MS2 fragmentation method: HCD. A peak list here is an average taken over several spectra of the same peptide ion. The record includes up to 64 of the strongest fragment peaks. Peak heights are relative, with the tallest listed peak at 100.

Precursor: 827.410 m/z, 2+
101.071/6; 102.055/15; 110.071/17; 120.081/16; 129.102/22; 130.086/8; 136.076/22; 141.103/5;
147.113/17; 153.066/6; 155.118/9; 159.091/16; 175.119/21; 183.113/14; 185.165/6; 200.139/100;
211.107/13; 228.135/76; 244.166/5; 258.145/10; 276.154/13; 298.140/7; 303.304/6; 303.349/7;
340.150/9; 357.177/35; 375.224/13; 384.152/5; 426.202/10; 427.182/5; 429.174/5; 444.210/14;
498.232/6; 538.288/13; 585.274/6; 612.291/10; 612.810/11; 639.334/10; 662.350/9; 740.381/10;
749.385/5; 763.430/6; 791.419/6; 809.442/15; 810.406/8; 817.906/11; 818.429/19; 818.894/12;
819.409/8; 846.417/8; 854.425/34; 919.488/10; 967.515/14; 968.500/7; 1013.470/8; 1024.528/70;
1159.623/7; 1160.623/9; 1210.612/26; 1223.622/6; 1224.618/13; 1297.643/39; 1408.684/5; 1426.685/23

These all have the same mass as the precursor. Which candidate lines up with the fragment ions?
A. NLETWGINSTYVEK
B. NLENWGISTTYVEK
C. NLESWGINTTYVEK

NLESWGINTTYVEK (C). b and y ions that find a matching peak: 9 for A, 10 for B and 15 for C.

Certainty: near certain
Fragment matches:
mz,ion
200.14,a2
228.14,b2
1024.53,y9
1297.64,y11
357.18,b3
854.43,y7
1210.61,y10
1426.69,y12
136.08,imm(Y)
129.10,y1-H2O
147.11,y1
159.09,imm(W)
102.06,imm(E)
967.52,y8
444.21,b4
211.11,b2-NH3
375.22,y3
276.15,y2
538.29,y4
818.89,precursor-NH3^2
258.15,y2-H2O
426.20,b4-H2O
639.33,y5
740.38,y6
340.15,b3-NH3
819.41,precursor-NH3^2 M+1
130.09,y1-NH3
1408.68,y12-H2O
427.18,b4-NH3